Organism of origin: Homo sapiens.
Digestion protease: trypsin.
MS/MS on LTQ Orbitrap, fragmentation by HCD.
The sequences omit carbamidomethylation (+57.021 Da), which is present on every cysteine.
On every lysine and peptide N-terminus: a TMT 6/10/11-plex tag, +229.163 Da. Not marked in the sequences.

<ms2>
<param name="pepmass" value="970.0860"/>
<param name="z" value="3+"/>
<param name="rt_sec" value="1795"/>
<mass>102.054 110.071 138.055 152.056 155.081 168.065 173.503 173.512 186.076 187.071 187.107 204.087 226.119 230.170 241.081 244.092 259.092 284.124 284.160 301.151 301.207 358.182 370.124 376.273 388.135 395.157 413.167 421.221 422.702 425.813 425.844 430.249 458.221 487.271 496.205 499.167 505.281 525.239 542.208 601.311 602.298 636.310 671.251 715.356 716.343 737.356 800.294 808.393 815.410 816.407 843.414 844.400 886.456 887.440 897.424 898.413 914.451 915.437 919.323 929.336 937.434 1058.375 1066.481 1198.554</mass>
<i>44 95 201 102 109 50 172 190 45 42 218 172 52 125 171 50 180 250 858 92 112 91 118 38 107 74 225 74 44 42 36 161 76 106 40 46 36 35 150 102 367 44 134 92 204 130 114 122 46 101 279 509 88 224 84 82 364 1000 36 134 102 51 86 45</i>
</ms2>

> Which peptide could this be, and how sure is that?
AEGNNQAPGEEEEEEEEATNTHPPA - 0.99

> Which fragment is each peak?
102.054 = immonium E | 110.071 = immonium H | 187.107 = y2 | 226.119 = APG internal | 230.170 = intact tag | 284.124 = PGE internal | 284.160 = y3 | 301.207 = b1 | 370.124 = EEE-H2O internal | 388.135 = EEE internal | 413.167 = PGEE internal | 421.221 = y4 | 430.249 = b2 | 487.271 = b3 | 542.208 = PGEEE internal | 601.311 = b4 | 636.310 = y6 | 671.251 = PGEEEE internal | 715.356 = b5 | 737.356 = y7 | 808.393 = y8 | 843.414 = b6 | 886.456 = a7 | 897.424 = b7-NH3 | 914.451 = b7 | 937.434 = y9 | 1066.481 = y10

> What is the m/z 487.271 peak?
The peak at m/z 487.271 comes from b3, that is, the first 3 residues (AEG), charge 1+.